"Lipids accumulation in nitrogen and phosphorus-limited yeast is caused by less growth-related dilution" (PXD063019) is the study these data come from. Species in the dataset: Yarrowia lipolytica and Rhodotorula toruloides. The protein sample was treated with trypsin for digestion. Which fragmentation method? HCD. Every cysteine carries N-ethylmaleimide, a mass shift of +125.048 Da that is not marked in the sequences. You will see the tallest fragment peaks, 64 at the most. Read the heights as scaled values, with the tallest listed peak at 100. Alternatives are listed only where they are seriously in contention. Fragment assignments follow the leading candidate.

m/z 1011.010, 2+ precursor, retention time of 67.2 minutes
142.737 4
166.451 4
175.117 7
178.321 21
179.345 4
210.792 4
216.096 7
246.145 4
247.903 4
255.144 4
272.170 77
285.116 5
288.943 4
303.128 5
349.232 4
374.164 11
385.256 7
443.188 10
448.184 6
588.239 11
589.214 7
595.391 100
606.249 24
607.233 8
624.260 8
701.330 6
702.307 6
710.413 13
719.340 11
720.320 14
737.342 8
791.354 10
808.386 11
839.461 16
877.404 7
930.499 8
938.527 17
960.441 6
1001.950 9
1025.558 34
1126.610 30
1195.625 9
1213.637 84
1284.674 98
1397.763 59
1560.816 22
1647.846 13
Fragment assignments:
* 175.12 = y1
* 216.10 = internal NT
* 255.14 = y2-NH3
* 272.17 = y2
* 285.12 = internal SNT-H2O
* 303.13 = internal SNT
* 374.16 = b4
* 385.26 = y3
* 443.19 = b5-H2O
* 595.39 = y5
* 606.25 = b6-H2O
* 607.23 = b6-NH3
* 624.26 = b6
* 710.41 = y6
* 719.34 = b7-H2O
* 720.32 = b7-NH3
* 737.34 = b7
* 791.35 = b8-NH3
* 808.39 = b8
* 839.46 = y7
* 877.40 = b9-H2O
* 938.53 = y8
* 1025.56 = y9
* 1126.61 = y10
* 1195.63 = y11-H2O
* 1213.64 = y11
* 1284.67 = y12
* 1397.76 = y13
* 1560.82 = y14
* 1647.85 = y15
Interpretation: ASNTSYIASTSVEDPLIPR [near certain, 99%]
Modifications: none
Elemental formula: C87H141N23O32
Backbone bonds with an ion: 14 of 18
Protein match: BY PROTMAP: gi|472581706|gb|EMS19429.1| START-like domain protein [Rhodosporidium toruloides NP11] gi|647398330|emb|CDR42139.1| RHTO0S06e10242g1_1 [Rhodosporidium toruloides] (FGENESH: predicted gene_3.589, A0A0K3CCJ0)
Protein positions: 258-276
Taxon: Rhodotorula toruloides
Neutral mass: 2020.005 Da
Order taken from the database: A1-T4, P15-L16